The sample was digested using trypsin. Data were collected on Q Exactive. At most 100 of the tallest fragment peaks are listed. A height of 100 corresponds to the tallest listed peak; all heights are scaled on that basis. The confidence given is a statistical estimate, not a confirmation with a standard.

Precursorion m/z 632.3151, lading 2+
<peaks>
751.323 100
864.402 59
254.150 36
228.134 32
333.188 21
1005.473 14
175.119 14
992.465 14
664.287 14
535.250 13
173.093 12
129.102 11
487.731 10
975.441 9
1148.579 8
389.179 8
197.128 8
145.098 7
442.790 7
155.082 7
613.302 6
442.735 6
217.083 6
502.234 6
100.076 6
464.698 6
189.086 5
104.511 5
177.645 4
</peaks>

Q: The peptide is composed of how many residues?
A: It contains 12 residues.

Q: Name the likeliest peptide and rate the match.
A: ATVQISESDASR (0.99)

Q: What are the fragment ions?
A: y1 175.119, y3 333.188, y5 535.250, y6 664.287, y7 751.323, y8 864.402, y9 992.465, b2 173.093, y9-NH3 975.441, y9-H2O²⁺ 487.731, b2-H2O 155.082, b3-H2O 254.150, a2 145.098, int(SE-CO) 189.086, int(SE) 217.083, int(VQ) 228.134